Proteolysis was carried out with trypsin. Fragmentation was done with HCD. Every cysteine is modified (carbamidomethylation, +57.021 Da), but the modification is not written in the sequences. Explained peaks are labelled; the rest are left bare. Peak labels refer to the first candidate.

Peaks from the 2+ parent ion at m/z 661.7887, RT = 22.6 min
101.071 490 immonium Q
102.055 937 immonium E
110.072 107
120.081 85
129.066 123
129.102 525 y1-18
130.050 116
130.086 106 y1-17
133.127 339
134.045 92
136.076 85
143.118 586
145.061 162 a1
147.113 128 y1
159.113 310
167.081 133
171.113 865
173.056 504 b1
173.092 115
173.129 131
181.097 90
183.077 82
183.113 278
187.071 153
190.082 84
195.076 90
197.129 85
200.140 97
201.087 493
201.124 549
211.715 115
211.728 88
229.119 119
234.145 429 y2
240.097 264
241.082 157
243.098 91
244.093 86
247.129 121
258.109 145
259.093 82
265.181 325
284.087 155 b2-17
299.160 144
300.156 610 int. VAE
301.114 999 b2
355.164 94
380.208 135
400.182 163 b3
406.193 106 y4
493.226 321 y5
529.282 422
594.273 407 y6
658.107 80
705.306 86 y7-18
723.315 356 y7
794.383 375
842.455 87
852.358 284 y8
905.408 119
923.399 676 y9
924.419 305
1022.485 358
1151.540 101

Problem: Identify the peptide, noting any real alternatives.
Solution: [+43.0058]-EQVAEETSGDSK (99%)

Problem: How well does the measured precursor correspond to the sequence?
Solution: The mass error is -0.4 ppm, as the calculated m/z is 661.7890.

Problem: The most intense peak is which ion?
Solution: The peak at m/z 301.114 belongs to b2, i.e. the first 2 residues (EQ), charge 1+.